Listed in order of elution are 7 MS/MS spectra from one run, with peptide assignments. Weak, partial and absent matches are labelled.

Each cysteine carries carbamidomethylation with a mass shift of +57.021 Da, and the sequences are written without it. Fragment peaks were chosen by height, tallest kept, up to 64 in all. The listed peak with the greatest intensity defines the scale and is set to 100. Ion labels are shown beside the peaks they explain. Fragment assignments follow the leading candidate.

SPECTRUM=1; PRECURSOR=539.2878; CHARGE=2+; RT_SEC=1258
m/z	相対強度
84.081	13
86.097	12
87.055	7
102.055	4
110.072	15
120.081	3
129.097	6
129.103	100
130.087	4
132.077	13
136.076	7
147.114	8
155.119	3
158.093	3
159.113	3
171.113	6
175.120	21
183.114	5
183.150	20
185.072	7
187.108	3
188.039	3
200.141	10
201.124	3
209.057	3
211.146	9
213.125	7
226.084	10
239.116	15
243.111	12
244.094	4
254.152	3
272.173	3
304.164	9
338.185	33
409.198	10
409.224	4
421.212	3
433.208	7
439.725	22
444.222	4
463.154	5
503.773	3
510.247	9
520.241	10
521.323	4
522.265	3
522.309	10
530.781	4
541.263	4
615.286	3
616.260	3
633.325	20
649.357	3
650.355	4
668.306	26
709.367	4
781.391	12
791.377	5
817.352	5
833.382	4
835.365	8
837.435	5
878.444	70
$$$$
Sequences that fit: not identified

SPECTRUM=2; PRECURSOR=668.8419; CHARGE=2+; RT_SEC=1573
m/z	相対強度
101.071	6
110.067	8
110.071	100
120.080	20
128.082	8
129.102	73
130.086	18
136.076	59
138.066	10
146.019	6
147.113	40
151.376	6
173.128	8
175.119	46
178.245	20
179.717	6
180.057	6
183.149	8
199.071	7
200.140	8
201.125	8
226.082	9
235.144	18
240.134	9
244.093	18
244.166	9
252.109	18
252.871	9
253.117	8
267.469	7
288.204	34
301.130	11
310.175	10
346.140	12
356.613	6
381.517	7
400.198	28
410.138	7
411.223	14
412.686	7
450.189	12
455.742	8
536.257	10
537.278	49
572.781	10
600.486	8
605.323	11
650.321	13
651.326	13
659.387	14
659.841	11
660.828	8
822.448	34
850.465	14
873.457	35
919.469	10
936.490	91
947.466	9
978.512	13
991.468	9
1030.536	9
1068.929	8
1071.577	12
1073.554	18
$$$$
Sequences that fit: unidentified
Several fragments fit a peptide of similar m/z: VYHNYSVNALR (2+), giving y1 175.12, y2 288.20, b3 400.20, y6 659.39, y7 822.45, y8 936.49, y9 1073.55

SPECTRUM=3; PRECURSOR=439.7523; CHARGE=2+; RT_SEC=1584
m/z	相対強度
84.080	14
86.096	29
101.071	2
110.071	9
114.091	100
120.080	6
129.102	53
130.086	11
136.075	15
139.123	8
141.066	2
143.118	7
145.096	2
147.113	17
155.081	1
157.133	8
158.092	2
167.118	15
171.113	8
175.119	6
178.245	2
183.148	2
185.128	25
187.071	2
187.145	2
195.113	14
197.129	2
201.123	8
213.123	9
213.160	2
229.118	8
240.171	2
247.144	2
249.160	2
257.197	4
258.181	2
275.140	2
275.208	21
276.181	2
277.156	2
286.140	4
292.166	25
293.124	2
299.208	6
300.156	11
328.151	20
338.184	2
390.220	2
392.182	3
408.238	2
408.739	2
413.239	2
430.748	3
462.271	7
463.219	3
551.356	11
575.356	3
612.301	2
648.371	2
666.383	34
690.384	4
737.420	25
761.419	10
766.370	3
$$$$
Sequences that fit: no peptide assigned

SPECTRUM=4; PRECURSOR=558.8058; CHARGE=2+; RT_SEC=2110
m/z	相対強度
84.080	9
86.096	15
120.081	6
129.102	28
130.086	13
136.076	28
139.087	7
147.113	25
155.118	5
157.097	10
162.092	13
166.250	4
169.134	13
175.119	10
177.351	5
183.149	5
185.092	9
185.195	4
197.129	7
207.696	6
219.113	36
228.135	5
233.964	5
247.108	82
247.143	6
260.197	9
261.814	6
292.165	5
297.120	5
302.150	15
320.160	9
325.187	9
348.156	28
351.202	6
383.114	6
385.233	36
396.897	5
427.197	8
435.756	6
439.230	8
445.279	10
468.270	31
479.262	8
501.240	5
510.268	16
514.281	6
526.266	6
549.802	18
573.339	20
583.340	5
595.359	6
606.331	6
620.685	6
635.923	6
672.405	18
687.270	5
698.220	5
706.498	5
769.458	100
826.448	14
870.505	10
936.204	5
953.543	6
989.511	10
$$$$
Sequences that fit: no peptide assigned

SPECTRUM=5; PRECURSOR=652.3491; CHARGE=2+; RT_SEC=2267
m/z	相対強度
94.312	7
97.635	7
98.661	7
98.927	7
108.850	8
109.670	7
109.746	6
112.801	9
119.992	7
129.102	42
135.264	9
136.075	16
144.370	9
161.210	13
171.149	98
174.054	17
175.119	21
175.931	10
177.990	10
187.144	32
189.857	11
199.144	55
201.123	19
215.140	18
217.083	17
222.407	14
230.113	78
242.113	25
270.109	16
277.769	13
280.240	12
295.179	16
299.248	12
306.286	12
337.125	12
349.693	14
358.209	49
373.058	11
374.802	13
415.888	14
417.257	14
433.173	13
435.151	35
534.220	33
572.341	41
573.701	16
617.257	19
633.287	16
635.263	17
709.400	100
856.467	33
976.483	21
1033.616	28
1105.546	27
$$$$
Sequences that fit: unassigned

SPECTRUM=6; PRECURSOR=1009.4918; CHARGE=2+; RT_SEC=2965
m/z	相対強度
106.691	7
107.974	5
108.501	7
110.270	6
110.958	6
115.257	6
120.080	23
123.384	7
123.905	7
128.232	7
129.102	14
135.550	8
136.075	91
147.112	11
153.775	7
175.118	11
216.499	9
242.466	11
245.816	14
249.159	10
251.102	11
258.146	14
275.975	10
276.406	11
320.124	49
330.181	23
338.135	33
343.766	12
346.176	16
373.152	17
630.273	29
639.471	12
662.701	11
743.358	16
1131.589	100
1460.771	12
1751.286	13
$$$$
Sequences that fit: unassigned

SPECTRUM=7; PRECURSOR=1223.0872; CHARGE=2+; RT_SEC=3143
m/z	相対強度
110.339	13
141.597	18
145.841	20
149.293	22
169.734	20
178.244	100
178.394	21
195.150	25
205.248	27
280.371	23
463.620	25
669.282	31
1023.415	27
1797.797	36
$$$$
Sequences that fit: unknown

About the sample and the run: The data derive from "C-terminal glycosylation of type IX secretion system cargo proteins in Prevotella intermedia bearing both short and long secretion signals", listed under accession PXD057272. The sample was taken from Prevotella intermedia ATCC 25611 = DSM 20706. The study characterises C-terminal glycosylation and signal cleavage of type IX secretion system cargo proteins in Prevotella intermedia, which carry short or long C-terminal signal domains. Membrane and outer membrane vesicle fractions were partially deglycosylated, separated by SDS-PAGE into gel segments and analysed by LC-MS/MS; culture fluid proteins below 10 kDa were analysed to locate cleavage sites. Sample details: strain: ATCC 25611; medium: brain-heart infusion and tryptic soy broth with hemin, vitamin K and cysteine; time: 24 h growth. Protease used: trypsin. MS used: Orbitrap Fusion Lumos.